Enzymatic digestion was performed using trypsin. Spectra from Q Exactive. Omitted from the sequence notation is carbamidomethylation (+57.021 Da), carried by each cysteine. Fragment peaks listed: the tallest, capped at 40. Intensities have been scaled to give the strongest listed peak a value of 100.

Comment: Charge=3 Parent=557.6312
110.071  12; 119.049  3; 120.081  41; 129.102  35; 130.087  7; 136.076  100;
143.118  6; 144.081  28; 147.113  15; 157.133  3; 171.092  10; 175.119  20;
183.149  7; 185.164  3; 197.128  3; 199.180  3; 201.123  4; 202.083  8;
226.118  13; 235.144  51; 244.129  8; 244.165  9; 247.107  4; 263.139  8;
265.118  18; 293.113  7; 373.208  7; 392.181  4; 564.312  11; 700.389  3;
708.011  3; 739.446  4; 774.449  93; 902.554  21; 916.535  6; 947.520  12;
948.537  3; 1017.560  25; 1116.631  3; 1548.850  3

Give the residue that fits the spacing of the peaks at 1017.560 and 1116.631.
That is a gap of 99.071, so it matches valine (V) (residue mass 99.068).

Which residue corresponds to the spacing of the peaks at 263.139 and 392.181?
The interval measures 129.042 and matches glutamate (E), residue mass 129.043.

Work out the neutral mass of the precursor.
The value is 1669.872 Da, the product of (m/z − 1.00728) and 3.

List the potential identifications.
YVEYVDKPIFIER
Estimated probability: 99%

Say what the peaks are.
120.081 [immonium F] | 136.076 [immonium Y] | 175.119 [y1+] | 235.144 [a2+] | 244.129 [int DK] | 263.139 [b2+] | 265.118 [int EY-CO] | 293.113 [int EY] | 392.181 [b3+] | 564.312 [y4+] | 774.449 [y6+] | 902.554 [y7+] | 1017.560 [y8+] | 1116.631 [y9+]